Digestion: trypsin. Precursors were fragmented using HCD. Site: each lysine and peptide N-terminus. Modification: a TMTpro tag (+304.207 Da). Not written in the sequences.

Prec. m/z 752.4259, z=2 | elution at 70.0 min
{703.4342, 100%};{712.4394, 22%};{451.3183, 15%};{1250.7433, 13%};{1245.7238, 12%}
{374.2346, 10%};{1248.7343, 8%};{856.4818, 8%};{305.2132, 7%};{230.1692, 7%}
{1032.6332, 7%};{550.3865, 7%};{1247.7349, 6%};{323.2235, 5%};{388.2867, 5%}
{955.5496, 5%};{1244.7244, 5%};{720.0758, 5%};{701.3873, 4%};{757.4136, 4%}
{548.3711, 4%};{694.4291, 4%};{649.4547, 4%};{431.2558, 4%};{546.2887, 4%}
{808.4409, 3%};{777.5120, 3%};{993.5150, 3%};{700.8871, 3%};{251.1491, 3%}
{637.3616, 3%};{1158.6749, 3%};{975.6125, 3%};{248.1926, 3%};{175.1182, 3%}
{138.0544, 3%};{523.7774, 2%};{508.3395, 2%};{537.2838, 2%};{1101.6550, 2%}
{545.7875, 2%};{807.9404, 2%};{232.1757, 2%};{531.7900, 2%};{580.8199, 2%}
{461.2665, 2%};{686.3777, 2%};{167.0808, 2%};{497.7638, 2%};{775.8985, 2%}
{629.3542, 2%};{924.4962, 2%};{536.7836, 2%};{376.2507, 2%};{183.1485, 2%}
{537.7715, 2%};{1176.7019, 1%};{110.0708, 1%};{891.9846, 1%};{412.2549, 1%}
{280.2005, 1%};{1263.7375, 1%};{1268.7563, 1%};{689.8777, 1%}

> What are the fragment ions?
451.32 -> y1 +K | 550.39 -> y2 +V | 649.45 -> y3 +V | 777.51 -> y5 +GA | 975.61 -> y7 +PT | 1032.63 -> y8 +G | 431.26 -> b2-98 | 629.35 -> b4-98 | 686.38 -> b5-98 | 757.41 -> b6-98 | 856.48 -> b7-98 | 955.55 -> b8-98 | 703.43 -> prec-98^2 | 305.21 -> intact tag

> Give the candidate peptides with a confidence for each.
* S[+79.9663]GPTGAVVK | 0.99

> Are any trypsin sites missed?
No.

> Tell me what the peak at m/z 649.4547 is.
The ion observed at m/z 649.4547 is y3. It represents the last 3 residues (VVK), charge 1+.

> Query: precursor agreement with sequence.
That is an error of +1.2 ppm, since the calculated m/z is 752.4250.